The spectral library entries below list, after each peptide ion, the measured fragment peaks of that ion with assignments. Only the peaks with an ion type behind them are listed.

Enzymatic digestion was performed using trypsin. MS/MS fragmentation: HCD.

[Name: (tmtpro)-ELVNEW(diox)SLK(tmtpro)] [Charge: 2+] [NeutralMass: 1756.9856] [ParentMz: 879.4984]
|Mass|Int.|Ion|
|---:|---:|---:|
|305.215|59|tag ion|
|406.263|16|a1|
|434.258|73|b1|
|451.320|100|y1|
|462.162|6|NEW(diox) internal|
|519.347|15|a2|
|547.342|69|b2|
|564.405|24|y2|
|618.414|11|a3|
|646.410|46|b3|
|651.438|20|y3|
|760.452|20|b4|
|852.479|23|y4-NH3|
|869.508|21|y4|
|870.496|10|parent-H2O^2|
|889.498|19|b5|
|998.544|10|y5|
|1079.566|8|a6|
|1107.559|12|b6|
|1112.592|40|y6|
|1176.585|6|b7-H2O|
|1194.597|17|b7|
|1211.661|14|y7|
|1289.664|6|b8-H2O|
|1307.673|12|b8|
|1324.736|16|y8|
END
Est. probability: 90%

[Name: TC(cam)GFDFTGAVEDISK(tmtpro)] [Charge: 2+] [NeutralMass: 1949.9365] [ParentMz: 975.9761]
|Mass|Int.|Ion|
|---:|---:|---:|
|120.081|41|imm F|
|201.124|8|IS internal|
|218.060|13|C(cam)G internal|
|234.091|11|a2|
|262.086|37|b2|
|305.215|30|tag ion|
|319.108|33|b3|
|320.124|8|GFD internal|
|365.128|17|C(cam)GF internal|
|451.320|65|y1|
|480.155|32|C(cam)GFD internal|
|538.353|100|y2|
|563.193|12|b5-H2O|
|581.200|19|b5|
|651.437|39|y3|
|710.258|8|b6-H2O|
|766.463|36|y4|
|877.491|10|y5-H2O|
|895.506|62|y5|
|994.573|38|y6|
|1065.615|18|y7|
|1122.634|39|y8|
|1223.679|29|y9|
|1370.743|11|y10|
END
Est. probability: 99%

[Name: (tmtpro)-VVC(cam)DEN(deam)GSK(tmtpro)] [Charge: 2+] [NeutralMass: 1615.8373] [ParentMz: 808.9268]
|Mass|Int.|Ion|
|---:|---:|---:|
|305.215|32|tag ion|
|376.288|32|a1|
|404.283|80|b1|
|451.320|22|y1|
|475.357|4|a2|
|503.352|33|b2|
|538.352|11|y2|
|577.364|3|y3-H2O|
|595.374|100|y3|
|635.388|3|a3|
|663.382|9|b3|
|692.389|2|y4-H2O|
|710.401|30|y4|
|778.409|34|b4|
|799.922|4|parent-H2O^2|
|821.433|5|y5-H2O|
|839.443|21|y5|
|879.457|5|a5|
|907.452|19|b5|
|954.469|8|y6|
|1022.479|45|b6|
|1079.501|5|b7|
|1114.501|14|y7|
|1138.536|2|a8|
|1166.531|5|b8|
|1213.570|18|y8|
END
Est. probability: 99%

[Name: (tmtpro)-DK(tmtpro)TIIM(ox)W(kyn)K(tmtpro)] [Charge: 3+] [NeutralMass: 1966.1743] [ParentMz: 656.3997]
|Mass|Int.|Ion|
|---:|---:|---:|
|305.215|78|tag ion|
|420.242|44|b1|
|426.776|13|b2^2|
|451.320|100|y1|
|477.300|43|b3^2|
|533.842|55|b4^2|
|590.382|34|b5^2|
|635.067|82|parent-CH4SO^3|
|641.395|42|y2|
|724.432|64|y3-CH4SO|
|788.431|13|y3|
|837.515|47|y4-CH4SO|
|1066.678|18|b4|
|1179.759|14|b5|
END
Est. probability: 90%

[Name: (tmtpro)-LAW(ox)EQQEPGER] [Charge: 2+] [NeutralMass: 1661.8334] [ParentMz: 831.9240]
|Mass|Int.|Ion|
|---:|---:|---:|
|112.087|5|imm R-NH3|
|155.081|4|PG internal|
|158.092|4|y1-NH3|
|175.119|36|y1|
|274.118|4|AW(ox) internal|
|284.124|7|EPG internal|
|305.214|21|tag ion|
|361.183|3|y3|
|390.304|20|a1|
|403.162|3|AW(ox)E internal|
|418.299|40|b1|
|441.210|33|y4-NH3|
|458.236|100|y4|
|489.336|25|b2|
|587.279|7|y5|
|691.410|13|b3|
|715.336|6|y6|
|820.454|14|b4|
|822.916|3|parent-H2O^2|
|823.408|4|parent-NH3^2|
|825.388|4|y7-H2O|
|826.373|4|y7-NH3|
|843.396|24|y7|
|948.514|11|b5|
|972.438|10|y8|
|1076.574|8|b6|
|1174.514|15|y9|
|1205.615|13|b7|
|1245.551|37|y10|
END
Est. probability: 90%